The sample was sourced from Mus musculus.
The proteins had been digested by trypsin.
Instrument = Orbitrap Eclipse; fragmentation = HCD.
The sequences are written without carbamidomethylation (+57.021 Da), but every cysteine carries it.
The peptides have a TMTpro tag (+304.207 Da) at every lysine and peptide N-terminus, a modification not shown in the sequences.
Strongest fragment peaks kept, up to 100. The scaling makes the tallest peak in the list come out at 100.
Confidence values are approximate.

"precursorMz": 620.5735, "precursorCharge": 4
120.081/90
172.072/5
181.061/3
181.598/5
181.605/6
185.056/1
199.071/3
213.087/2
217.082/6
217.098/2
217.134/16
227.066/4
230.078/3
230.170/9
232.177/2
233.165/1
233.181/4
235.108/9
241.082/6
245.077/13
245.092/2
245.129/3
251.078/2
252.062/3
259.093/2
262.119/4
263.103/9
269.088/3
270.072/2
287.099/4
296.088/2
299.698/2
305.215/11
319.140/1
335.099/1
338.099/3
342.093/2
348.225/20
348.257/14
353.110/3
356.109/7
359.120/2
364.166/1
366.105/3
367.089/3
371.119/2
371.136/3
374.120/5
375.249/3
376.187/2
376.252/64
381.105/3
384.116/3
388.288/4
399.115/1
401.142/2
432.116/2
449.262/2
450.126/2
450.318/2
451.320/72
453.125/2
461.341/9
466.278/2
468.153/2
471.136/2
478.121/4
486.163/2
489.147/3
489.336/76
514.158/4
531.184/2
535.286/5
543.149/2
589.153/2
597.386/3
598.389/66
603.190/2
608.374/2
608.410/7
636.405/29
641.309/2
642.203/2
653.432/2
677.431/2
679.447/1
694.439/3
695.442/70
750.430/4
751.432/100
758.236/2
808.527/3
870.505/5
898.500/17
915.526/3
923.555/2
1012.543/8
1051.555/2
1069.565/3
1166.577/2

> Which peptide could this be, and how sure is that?
1. ALFDFNGNDEEDLPFK, 99%

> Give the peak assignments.
- 751.432: b4
- 120.081: F immonium
- 489.336: b2
- 451.320: y1
- 695.442: y3
- 598.389: y2
- 376.252: b1
- 636.405: b3
- 348.225: y3^2
- 898.500: b5
- 217.134: int(PF-CO)
- 348.257: a1
- 245.077: int(DE)
- 305.215: tag ion
- 263.103: int(FD)
- 461.341: a2
- 235.108: int(FD-CO)
- 1012.543: b6
- 608.410: a3
- 356.109: int(DEE-H2O)
- 241.082: int(EE-H2O)
- 217.082: int(DE-CO)
- 870.505: a5
- 374.120: int(DEE)
- 172.072: int(NG)
- 227.066: int(DE-H2O)
- 287.099: int(GND)
- 262.119: int(FN)
- 808.527: y4
- 245.129: int(PF)
- 489.147: int(DEED)
- 230.078: int(ND)
- 1069.565: b7
- 359.120: int(NDE)
- 401.142: int(NGND)
- 259.093: int(EE)
- 923.555: y5
- 376.187: int(LFD)
- 299.698: y2^2
- 677.431: y3-H2O
- 1166.577: b8-NH3
- 1051.555: b7-H2O
- 319.140: int(FNG)

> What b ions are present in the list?
b1, b2, b3, b4, b5, b6 and b7.